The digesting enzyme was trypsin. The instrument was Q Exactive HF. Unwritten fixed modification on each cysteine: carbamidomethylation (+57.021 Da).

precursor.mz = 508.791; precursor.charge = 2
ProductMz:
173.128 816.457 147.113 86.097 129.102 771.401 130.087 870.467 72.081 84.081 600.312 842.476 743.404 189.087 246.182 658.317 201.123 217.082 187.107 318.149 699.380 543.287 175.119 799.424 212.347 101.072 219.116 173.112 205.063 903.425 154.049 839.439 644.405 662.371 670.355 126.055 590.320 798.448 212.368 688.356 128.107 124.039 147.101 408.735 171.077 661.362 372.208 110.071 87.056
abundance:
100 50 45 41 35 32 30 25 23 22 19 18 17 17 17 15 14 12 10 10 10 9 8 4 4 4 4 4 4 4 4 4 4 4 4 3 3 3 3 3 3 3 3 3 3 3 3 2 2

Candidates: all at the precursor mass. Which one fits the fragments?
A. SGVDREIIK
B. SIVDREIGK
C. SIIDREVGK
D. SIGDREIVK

Result: D, SIGDREIVK. b and y ions matched: 2 for A, 5 for B, 5 for C and 9 for D.

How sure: 0.99
Annotated peaks: {"immonium V": 72.081, "immonium K-NH3": 84.081, "immonium L/I": 86.097, "y1-H2O": 129.102, "y1-NH3": 130.087, "y1": 147.113, "a2": 173.128, "b2": 201.123, "y2": 246.182, "y7²⁺": 408.735, "y5": 644.405, "b6": 658.317, "a7": 743.404, "b7": 771.401, "y7-H2O": 798.448, "y7-NH3": 799.424, "y7": 816.457, "a8": 842.476, "b8": 870.467}